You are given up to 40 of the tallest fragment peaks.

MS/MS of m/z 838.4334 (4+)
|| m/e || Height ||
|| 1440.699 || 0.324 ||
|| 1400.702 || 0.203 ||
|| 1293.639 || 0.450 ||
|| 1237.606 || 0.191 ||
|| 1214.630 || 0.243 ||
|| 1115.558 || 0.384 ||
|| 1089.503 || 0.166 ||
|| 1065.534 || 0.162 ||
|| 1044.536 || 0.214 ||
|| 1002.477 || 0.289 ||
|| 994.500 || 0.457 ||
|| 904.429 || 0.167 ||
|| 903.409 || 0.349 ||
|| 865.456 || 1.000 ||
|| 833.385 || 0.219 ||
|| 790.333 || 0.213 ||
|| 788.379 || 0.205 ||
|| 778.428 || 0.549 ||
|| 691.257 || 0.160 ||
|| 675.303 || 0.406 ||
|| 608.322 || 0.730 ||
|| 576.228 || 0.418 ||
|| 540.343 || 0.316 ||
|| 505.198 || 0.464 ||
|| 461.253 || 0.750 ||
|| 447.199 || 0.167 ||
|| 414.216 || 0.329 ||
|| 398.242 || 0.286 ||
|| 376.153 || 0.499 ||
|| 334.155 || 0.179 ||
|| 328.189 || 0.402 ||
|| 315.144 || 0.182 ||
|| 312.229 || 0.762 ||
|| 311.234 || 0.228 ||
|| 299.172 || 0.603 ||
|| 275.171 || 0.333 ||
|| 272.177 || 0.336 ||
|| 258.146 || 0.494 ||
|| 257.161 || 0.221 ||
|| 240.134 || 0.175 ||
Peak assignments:
257.161 y2-H2O
258.146 y2-NH3
275.171 y2
299.172 int NIA
312.229 b3
315.144 int WQ
328.189 int VLD
334.155 int FW
376.153 int DPY
398.242 int NIAV
414.216 int WIN
461.253 y3
540.343 b5
576.228 int PYDEA
608.322 y4
675.303 int PYDEAV
778.428 y6
865.456 y7
994.500 y8
1044.536 b9
1065.534 y9
1115.558 b10
1214.630 b11
1293.639 y12
1400.702 b12
1440.699 y13
Best match: VIVLDPYDEAVWINIAVFGGNAESGLFWQK
Conf.: 99%
Modifications: none | Explained intensity: 77% | Bonds covered: 15 of 29 | Protein: Uncharacterized protein (NITMOv2_4475, A0A0K2GIZ3) | Protein's organism: Nitrospira moscoviensis | Observed mass: 3349.704 Da | Order not shown by the fragments: V1-V3, L4-D5, P6-E9, I13-V17, G19-N21, G25-L26, Q29-K30

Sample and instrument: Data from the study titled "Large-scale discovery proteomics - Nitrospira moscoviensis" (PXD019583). Sample: Nitrospira moscoviensis. Conditions of this sample: strain: M-1; genome: NZ_CP011801.1; material: cells; medium: NOB mineral salts medium with nitrite; setting: membrane bioreactor, steady state; extract: membrane protein fraction (DDM solubilised). The digest was prepared with trypsin. Measurements were performed with Q Exactive as the instrument.